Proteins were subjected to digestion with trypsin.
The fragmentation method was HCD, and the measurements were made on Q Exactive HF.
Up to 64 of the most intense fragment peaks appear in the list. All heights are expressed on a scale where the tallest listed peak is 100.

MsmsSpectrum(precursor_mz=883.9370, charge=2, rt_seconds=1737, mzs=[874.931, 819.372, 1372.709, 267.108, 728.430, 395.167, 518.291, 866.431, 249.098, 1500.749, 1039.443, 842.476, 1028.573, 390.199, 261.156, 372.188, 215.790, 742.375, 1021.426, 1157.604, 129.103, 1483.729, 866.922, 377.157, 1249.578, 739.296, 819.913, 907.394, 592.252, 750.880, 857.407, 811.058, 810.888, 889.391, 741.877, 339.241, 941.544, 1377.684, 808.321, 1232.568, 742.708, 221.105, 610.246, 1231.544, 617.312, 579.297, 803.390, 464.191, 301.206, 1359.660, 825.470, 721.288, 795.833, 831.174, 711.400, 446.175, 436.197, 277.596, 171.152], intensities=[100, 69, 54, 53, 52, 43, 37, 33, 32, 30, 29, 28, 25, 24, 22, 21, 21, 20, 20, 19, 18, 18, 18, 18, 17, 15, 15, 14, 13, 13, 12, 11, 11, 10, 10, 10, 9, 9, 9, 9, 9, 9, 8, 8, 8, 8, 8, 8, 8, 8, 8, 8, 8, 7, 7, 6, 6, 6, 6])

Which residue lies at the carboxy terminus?
Lysine, i.e. K.

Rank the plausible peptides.
EHQSQESVNPIKENK
Confidence: 99%

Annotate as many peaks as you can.
129.103 -> y1-H2O, 249.098 -> b2-H2O, 261.156 -> y2, 267.108 -> b2, 339.241 -> internal PIK, 372.188 -> y3-H2O, 377.157 -> b3-H2O, 390.199 -> y3, 395.167 -> b3, 464.191 -> b4-H2O, 518.291 -> y4, 592.252 -> b5-H2O, 610.246 -> b5, 711.400 -> y6-NH3, 721.288 -> b6-H2O, 728.430 -> y6, 739.296 -> b6, 741.877 -> y13-H2O(2+), 742.375 -> y13-NH3(2+), 750.880 -> y13(2+), 808.321 -> b7-H2O, 810.888 -> b14(2+), 842.476 -> y7, 874.931 -> parent-H2O(2+), 907.394 -> b8-H2O, 941.544 -> y8, 1021.426 -> b9-H2O, 1028.573 -> y9, 1039.443 -> b9, 1157.604 -> y10, 1232.568 -> b11-NH3, 1249.578 -> b11, 1359.660 -> b12-H2O, 1372.709 -> y12, 1377.684 -> b12, 1483.729 -> y13-NH3, 1500.749 -> y13

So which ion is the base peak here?
m/z 874.931: parent-H2O(2+), the whole peptide after loss of water.